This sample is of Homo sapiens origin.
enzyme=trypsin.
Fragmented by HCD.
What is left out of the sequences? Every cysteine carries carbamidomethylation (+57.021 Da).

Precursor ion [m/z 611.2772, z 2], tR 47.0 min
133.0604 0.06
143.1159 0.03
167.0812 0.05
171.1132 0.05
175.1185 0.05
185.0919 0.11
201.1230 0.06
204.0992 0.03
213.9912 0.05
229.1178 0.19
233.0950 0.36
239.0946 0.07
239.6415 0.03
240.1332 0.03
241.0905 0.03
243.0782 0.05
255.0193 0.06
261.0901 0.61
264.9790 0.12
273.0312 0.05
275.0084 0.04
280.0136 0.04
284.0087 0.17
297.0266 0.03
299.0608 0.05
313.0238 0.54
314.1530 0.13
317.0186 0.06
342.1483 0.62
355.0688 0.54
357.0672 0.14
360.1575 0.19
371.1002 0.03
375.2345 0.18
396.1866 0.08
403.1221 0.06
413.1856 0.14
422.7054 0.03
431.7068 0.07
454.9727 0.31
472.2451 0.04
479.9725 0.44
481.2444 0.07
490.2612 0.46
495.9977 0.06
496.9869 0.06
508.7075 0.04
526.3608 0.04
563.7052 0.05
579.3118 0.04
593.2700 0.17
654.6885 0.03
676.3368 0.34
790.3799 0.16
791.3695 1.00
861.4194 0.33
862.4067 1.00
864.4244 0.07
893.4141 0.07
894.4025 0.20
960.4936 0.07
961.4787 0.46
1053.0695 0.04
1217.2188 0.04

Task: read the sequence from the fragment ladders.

The precursor ion (m/z 611.2772, charge 2+) has a neutral mass of 1220.540 Da.

The y series is read from the C-terminus and starts from water plus a proton (19.018):
y1 175.1185: +156.1007 = R
y3 375.2345: +200.1160 = possibly L/I + S, or T + V (order not shown)
y4 490.2612: +115.0267 = D
y5 676.3368: +186.0756 = W
y6 791.3695: +115.0327 = maybe D
y7 862.4067: +71.0372 = A
y8 961.4787: +99.0720 = V
Beyond the last y ion, up to the whole peptide (MH+): 260.07 = possibly E + M (order not shown)

The b ladder begins at 1.007 (a proton) and is read from the N-terminus:
b2 261.0901: +260.0828 = possibly E + M (order not shown)
b3 360.1575: +99.0674 = V

Together the steps give {260.0828}VA{115.0327}WD{200.1160}R, with each open stretch written as its mass.

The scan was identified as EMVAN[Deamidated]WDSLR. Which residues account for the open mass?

260.0828 Da is EM, whose residues add up to 260.083.
115.0327 Da is N[Deamidated], whose residues add up to 115.027.
200.1160 Da is SL, whose residues add up to 200.116.
The peptide's calculated mass is 1220.550 Da.

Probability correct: 90%
Annotated peaks: {"791.3695": "y(6)", "862.4067": "y(7)", "342.1483": "b(3)-H2O", "261.0901": "b(2)", "490.2612": "y(4)", "961.4787": "y(8)", "233.0950": "a(2)", "676.3368": "y(5)", "360.1575": "b(3)", "375.2345": "y(3)", "413.1856": "b(4)-H2O", "396.1866": "y(6)++", "431.7068": "y(7)++", "481.2444": "y(8)++", "201.1230": "SL internal", "171.1132": "VA internal", "243.0782": "b(2)-H2O", "175.1185": "y(1)", "472.2451": "y(4)-H2O", "422.7054": "y(7)-H2O++", "143.1159": "VA-CO internal"}